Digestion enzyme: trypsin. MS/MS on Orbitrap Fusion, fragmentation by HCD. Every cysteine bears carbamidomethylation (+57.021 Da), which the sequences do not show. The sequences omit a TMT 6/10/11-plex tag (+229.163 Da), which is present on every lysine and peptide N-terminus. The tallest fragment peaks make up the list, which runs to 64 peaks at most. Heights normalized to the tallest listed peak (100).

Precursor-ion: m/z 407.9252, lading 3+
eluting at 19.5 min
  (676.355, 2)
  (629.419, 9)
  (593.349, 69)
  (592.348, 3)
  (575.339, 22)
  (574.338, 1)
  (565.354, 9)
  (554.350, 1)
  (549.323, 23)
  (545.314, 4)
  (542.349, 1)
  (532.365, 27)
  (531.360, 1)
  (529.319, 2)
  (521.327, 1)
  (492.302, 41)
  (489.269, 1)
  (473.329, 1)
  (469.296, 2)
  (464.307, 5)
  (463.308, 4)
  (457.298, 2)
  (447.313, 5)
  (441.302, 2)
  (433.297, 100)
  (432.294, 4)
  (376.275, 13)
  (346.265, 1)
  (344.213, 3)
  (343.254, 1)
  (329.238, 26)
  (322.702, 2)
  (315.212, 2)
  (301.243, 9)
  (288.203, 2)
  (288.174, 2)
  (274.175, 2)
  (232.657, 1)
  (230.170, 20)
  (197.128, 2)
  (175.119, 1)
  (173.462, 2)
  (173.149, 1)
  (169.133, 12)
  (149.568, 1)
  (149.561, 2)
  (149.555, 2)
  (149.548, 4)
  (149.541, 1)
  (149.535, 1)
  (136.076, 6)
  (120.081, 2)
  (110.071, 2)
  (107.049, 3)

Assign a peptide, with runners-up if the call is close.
{"VYTPVGK": "99%"}

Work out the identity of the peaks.
433.297 y2
593.349 b3
492.302 b2
532.365 y3
329.238 b1
575.339 b3-H2O
230.170 tag ion
376.275 y1
169.133 int PV-CO
301.243 a1
565.354 a3
629.419 y4
136.076 imm(Y)
464.307 a2
315.212 y4²⁺
197.128 int PV

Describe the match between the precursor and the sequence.
Calculated m/z: 407.9251; error: +0.3 ppm.

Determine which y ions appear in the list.
y1, y2, y3 and y4.